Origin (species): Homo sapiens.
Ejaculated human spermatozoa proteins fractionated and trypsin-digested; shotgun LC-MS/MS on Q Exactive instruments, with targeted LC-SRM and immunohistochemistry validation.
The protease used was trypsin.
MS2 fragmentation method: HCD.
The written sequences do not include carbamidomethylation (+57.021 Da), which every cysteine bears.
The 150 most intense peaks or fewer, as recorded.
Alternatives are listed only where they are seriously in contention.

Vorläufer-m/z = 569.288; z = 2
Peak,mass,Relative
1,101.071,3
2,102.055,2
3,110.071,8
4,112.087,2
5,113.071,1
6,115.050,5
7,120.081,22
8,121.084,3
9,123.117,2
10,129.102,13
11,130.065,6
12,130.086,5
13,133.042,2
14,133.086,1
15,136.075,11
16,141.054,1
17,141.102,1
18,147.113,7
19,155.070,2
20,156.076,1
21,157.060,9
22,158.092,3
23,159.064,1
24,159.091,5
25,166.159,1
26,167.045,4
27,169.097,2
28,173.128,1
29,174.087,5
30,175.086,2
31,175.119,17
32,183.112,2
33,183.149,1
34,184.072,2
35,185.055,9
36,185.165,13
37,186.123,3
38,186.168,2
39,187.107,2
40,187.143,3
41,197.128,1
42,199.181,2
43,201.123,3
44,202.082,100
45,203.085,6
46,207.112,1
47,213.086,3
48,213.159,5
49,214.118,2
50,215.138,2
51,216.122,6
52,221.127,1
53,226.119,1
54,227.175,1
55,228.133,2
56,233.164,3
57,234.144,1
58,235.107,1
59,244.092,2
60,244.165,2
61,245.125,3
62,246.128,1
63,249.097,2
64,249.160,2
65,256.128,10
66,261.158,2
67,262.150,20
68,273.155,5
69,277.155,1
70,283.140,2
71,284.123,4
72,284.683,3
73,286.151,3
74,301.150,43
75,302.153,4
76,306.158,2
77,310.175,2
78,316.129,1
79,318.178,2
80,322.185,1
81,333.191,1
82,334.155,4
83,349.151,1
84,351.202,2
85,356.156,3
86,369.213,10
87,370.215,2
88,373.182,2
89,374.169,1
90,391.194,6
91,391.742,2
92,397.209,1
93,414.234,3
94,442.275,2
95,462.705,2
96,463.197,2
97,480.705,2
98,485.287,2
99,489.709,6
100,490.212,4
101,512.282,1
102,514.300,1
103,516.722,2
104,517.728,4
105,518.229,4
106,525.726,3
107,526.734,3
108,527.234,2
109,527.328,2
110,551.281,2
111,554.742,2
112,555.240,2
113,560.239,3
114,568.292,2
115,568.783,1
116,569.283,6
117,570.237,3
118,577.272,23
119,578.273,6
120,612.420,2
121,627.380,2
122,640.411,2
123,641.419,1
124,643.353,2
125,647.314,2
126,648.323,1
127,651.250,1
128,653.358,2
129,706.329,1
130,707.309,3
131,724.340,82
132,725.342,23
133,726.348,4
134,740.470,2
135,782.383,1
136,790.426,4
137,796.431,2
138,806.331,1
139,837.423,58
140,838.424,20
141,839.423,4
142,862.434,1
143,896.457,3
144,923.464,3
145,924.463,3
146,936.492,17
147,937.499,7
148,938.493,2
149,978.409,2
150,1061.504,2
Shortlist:
1) SNVIFWESR - 99%
PTMs: none
Explained intensity: 69%
Backbone bonds with an ion: 7 of 8
Organism: Homo sapiens
Precursor neutral mass: 1136.561 Da
Order not fixed by the main ion series: S1-N2
Fragment matches:
175.119 → y1
262.150 → y2
391.194 → y3
577.272 → y4
724.340 → y5
837.423 → y6
936.492 → y7
202.082 → b2
301.150 → b3
414.234 → b4
158.092 → y1-17
245.125 → y2-17
373.182 → y3-18
374.169 → y3-17
560.239 → y4-17
706.329 → y5-18
707.309 → y5-17
184.072 → b2-18
185.055 → b2-17
283.140 → b3-18
284.123 → b3-17
397.209 → b4-17
174.087 → a2
273.155 → a3
569.283 → precursor^2
185.165 → internal VI-28
186.123 → internal NV-28
213.159 → internal VI
214.118 → internal NV
233.164 → internal IF-28
261.158 → internal IF
306.158 → internal FW-28
316.129 → internal WE
334.155 → internal FW
463.197 → internal FWE
102.055 → imm(E)
112.087 → imm(R-17)
120.081 → imm(F)
159.091 → imm(W)
121.084 → imm(F) M+1
186.168 → internal VI-28 M+1
203.085 → b2 M+1
246.128 → y2-17 M+1
302.153 → b3 M+1
578.273 → y4 M+1
725.342 → y5 M+1
726.348 → y5 M+2
838.424 → y6 M+1
839.423 → y6 M+2
937.499 → y7 M+1